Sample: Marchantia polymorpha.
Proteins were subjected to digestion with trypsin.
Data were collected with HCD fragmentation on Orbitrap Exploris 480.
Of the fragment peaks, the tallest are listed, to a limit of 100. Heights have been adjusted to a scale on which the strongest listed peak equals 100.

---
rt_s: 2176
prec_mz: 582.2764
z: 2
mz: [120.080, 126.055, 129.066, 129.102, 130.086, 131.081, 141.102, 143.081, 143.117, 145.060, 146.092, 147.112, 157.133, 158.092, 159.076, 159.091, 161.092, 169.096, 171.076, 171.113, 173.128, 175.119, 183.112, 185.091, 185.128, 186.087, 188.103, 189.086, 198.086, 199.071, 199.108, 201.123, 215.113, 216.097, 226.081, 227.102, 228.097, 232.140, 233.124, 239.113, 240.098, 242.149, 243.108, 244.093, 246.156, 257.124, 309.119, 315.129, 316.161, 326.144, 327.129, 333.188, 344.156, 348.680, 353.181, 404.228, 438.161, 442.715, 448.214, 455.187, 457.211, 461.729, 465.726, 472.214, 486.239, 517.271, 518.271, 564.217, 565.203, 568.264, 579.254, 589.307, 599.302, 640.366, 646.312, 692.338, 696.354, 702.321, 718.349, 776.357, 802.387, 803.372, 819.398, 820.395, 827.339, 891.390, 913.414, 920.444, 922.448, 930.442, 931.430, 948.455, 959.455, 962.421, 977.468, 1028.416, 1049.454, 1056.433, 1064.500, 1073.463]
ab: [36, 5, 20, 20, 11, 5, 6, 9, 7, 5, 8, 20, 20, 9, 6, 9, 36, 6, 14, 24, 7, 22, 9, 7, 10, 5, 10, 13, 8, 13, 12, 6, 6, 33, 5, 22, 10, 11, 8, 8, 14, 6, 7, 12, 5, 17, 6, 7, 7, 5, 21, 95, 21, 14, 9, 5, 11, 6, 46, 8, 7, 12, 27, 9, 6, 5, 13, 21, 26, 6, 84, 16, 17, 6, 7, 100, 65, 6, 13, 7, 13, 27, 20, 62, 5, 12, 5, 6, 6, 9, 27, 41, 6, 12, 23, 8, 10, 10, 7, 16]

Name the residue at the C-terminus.
Arginine (R)

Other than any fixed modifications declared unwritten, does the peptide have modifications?
Nope.

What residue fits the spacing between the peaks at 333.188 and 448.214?
The distance between the peaks is 115.026, which fits the residue mass of aspartate (D), 115.027.

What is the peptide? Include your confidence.
1. TNQQLMDTGR (prob. 99%)

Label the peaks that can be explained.
131.08: int. TG-CO, 158.09: y1-NH3, 159.08: int. TG, 175.12: y1, 188.10: a2, 198.09: b2-H2O, 199.07: b2-NH3, 215.11: y2-NH3, 216.10: b2, 232.14: y2, 242.15: int. QL, 243.11: int. NQ, 257.12: int. QQ, 316.16: a3, 326.14: b3-H2O, 327.13: b3-NH3, 333.19: y3, 344.16: b3, 448.21: y4, 455.19: b4-NH3, 465.73: y8-H2O²⁺, 472.21: b4, 579.25: y5, 692.34: y6, 802.39: y7-H2O, 803.37: y7-NH3, 820.40: y7, 930.44: y8-H2O, 931.43: y8-NH3, 948.46: y8

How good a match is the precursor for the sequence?
The computed m/z is 582.2773; the error is therefore -1.6 ppm.

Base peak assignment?
At m/z 692.338: y6, corresponding to the last 6 residues (LMDTGR), charge 1+.